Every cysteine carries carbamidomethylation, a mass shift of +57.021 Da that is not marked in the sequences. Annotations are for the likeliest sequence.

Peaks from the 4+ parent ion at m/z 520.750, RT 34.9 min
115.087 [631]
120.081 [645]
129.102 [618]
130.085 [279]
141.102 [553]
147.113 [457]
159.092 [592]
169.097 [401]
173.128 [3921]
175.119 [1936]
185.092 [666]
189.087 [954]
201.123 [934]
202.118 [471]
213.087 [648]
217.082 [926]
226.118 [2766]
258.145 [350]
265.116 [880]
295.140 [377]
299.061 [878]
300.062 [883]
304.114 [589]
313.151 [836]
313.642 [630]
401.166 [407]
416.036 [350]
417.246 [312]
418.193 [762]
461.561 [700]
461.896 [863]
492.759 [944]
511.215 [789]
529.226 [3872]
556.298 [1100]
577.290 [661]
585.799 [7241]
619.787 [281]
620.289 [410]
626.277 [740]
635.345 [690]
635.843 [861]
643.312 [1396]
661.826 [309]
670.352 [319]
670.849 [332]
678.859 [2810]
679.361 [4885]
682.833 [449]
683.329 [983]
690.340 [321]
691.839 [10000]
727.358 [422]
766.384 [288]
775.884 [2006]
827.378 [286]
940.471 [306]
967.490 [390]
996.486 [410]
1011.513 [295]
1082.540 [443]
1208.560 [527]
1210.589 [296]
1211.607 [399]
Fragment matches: F immonium (120.081), int PA-CO (141.102), W immonium (159.092), int PA (169.097), y1 (175.119), int SP (185.092), a2 (189.087), int PD (213.087), b2 (217.082), int PQ (226.118), int SPQ-H2O (295.140), b3 (304.114), int SPQ (313.151), b4 (401.166), y11+++ (461.561), y11+++ isotope (461.896), y8++ (492.759), b5-H2O (511.215), b5 (529.226), y4 (556.298), y9-NH3++ (577.290), y9++ (585.799), b6 (626.277), y10++ (643.312), y11-H2O++ (682.833), y11-NH3++ (683.329), y11++ (691.839), y12++ (727.358), y13++ (775.884), y8-NH3 (967.490), y17++ (996.486)
Assignment: SESPQPAPDWGSQRPFHR at M+1 (90%)
Chemical formula: C91H131N29O28
Monoisotopic mass: 2077.9718 Da
Species: Homo sapiens

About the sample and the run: The sample under study is from Homo sapiens. The protease used was trypsin. Which fragmentation method? HCD.